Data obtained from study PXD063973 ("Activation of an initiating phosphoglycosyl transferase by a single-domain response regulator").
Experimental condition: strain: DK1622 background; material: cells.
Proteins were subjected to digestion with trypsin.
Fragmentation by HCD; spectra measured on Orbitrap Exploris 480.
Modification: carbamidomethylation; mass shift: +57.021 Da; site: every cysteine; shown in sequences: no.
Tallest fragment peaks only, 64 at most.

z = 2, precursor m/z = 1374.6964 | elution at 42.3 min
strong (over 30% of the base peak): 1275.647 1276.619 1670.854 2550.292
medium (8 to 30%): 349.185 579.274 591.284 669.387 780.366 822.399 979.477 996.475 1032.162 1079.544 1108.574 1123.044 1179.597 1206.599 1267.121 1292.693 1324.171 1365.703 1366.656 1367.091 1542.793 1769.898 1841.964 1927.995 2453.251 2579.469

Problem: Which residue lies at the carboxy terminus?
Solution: The residue is arginine (R).

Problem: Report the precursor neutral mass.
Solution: Multiplying (m/z − 1.00728) by 2 gives a neutral mass of 2747.378 Da.

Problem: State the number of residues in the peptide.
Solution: Its length is 26 residues.

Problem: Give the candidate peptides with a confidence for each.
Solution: TPPPADELSAVQSYLAGSFLLQNSSR
Estimated confidence: secure, 99%

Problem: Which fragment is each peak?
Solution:
349.185,y3
579.274,b6
591.284,y5
979.477,b10
1108.574,y10
1179.597,y11
1206.599,b12
1267.121,y24-NH3^2
1275.647,y24^2
1276.619,b13-NH3
1292.693,y12
1324.171,y25^2
1365.703,parent-H2O^2
1542.793,y14
1670.854,y15
1769.898,y16
1927.995,y18
2453.251,y23
2550.292,y24